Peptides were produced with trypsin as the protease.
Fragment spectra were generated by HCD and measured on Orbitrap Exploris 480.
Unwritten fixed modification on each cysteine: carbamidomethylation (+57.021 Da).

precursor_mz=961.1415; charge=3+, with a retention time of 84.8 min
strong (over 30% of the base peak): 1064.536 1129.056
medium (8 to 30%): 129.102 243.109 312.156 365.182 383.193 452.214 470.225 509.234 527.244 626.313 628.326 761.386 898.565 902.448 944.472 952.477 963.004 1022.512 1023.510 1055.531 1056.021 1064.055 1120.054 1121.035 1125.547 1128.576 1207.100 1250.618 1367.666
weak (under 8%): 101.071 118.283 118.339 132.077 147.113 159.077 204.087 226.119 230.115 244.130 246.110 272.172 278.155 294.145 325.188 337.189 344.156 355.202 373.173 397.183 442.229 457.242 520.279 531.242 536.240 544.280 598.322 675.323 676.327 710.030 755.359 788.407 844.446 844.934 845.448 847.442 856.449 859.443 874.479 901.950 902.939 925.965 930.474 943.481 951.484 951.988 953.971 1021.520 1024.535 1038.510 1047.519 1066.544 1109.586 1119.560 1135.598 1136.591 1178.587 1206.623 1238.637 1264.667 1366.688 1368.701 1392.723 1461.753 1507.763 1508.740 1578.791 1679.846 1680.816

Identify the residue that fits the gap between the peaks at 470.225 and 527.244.
The peaks are 57.019 apart, matching glycine (G) with residue mass 57.021.

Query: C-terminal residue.
Lysine, K.

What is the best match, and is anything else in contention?
[Gln->pyro-Glu]-QLSASGVEPQVDNLNTHSFLPKEEMK
Confidence: 0.99
Alternatives: nothing close

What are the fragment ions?
m/z 101.071: Imm-Q
m/z 129.102: y1-H2O
m/z 147.113: y1
m/z 226.119: internal-SGV-H2O
m/z 244.130: internal-SGV
m/z 246.110: internal-SAS
m/z 278.155: y2
m/z 294.145: b3-H2O
m/z 312.156: b3
m/z 325.188: internal-PQV
m/z 365.182: b4-H2O
m/z 373.173: internal-SGVE
m/z 383.193: b4
m/z 442.229: a5
m/z 452.214: b5-H2O
m/z 470.225: b5
m/z 509.234: b6-H2O
m/z 527.244: b6
m/z 536.240: y4
m/z 598.322: a7
m/z 626.313: b7
m/z 755.359: b8
m/z 761.386: y6
m/z 856.449: y7-H2O
m/z 874.479: y7
m/z 901.950: y15++
m/z 951.484: y16++
m/z 951.988: y16++ M+1
m/z 1055.531: y18-NH3++
m/z 1119.560: y19-H2O++
m/z 1120.054: y19-NH3++

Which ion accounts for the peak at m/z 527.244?
m/z 527.244 is due to b6, that is, the first 6 residues (QLSASG), charge 1+.